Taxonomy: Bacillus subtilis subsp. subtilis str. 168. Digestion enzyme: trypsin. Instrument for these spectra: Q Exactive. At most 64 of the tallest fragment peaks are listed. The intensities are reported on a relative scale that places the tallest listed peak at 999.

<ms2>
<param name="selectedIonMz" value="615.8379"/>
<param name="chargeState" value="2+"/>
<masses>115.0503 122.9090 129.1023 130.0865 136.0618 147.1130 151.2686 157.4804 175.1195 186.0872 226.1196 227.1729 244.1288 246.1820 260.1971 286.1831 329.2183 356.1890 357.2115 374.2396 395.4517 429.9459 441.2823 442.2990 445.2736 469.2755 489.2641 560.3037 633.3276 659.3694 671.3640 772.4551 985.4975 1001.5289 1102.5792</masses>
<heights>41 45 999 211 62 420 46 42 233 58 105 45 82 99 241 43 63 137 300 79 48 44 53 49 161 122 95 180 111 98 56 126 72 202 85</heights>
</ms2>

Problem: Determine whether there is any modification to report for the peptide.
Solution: No, there is none to report.

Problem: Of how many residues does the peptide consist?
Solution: It contains 11 residues.

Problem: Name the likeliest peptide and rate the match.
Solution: KTNDLVADQVK, probability 0.99

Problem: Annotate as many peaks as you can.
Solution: {"129.1023": "y1-H2O", "130.0865": "y1-NH3", "147.1130": "y1", "246.1820": "y2", "357.2115": "y3-NH3", "374.2396": "y3", "489.2641": "y4", "560.3037": "y5", "659.3694": "y6", "671.3640": "b6", "772.4551": "y7", "985.4975": "b9", "1001.5289": "y9", "1102.5792": "y10"}